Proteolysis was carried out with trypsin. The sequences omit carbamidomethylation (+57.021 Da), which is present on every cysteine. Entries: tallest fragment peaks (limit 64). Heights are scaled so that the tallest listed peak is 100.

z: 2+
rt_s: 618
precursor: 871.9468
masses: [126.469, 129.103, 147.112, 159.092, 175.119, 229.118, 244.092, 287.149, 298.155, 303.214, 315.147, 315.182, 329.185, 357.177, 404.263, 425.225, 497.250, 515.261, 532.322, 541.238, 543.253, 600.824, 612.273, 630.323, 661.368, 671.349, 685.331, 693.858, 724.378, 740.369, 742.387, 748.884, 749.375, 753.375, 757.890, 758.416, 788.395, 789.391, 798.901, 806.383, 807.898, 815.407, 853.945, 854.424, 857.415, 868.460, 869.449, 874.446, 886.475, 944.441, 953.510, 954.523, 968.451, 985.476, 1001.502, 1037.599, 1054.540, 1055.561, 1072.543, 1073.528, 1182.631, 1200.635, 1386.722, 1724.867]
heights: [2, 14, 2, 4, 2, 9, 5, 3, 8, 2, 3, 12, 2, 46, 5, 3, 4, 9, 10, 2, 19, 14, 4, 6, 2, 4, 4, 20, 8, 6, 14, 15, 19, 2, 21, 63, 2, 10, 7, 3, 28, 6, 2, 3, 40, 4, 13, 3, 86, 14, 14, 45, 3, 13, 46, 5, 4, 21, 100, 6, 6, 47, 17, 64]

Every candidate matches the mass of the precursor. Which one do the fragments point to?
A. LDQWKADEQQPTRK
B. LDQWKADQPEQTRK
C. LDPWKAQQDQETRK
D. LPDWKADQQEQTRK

LDQWKADQPEQTRK, option B. b and y ions matched: 19 for A, 23 for B, 8 for C and 7 for D.

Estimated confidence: firm
Marked peaks:
* 147.112 = y1
* 303.214 = y2
* 404.263 = y3
* 532.322 = y4
* 661.368 = y5
* 758.416 = y6
* 886.475 = y7
* 1001.502 = y8
* 1072.543 = y9
* 1200.635 = y10
* 600.824 = y10++
* 1386.722 = y11
* 693.858 = y11++
* 757.890 = y12++
* 815.407 = y13++
* 229.118 = b2
* 357.177 = b3
* 543.253 = b4
* 671.349 = b5
* 742.387 = b6
* 857.415 = b7
* 985.476 = b8
* 798.901 = b13++
* 129.103 = y1-H2O
* 868.460 = y7-H2O
* 869.449 = y7-NH3
* 1054.540 = y9-H2O
* 1182.631 = y10-H2O
* 748.884 = y12-H2O++
* 749.375 = y12-NH3++
* 724.378 = b6-H2O
* 968.451 = b8-NH3
* 329.185 = a3
* 515.261 = a4
* 244.092 = DQ internal
* 287.149 = QW-CO internal
* 315.147 = QW internal
* 315.182 = WK internal
* 159.092 = imm W